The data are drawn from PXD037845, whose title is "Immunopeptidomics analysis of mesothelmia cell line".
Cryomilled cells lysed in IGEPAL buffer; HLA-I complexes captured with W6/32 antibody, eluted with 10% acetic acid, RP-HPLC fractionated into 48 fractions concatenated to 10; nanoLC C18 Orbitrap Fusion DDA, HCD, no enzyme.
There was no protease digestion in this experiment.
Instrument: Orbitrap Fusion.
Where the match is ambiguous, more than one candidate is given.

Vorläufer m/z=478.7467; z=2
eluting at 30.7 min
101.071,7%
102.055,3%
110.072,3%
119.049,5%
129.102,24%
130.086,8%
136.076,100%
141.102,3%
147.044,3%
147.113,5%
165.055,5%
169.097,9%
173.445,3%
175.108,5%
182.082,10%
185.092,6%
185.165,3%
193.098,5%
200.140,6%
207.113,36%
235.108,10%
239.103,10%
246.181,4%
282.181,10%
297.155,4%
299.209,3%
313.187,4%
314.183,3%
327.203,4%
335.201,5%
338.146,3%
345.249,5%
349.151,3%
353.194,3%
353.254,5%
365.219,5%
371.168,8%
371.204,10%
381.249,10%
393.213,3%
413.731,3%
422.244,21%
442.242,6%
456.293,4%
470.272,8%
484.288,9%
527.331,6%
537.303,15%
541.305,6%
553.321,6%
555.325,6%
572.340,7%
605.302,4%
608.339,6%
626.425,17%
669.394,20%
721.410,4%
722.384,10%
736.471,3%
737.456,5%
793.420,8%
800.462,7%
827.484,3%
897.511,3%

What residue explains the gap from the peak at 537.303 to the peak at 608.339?
The spacing of 71.036 matches alanine (A), whose residue mass is 71.037.

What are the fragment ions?
182.082 (y1 +Y), 239.103 (y2 +G), 537.303 (y5 +KGI), 608.339 (y6 +A), 722.384 (y7 +N), 793.420 (y8 +A), 235.108 (b2 +YA), 349.151 (b3 +N), 605.302 (b6 +AKG), 207.113 (a2), 299.209 (int(KGI)), 314.183 (int(NAK)), 371.204 (int(NAKG)), 136.076 (immonium Y)

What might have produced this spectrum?
  YANAKGIGY	almost certain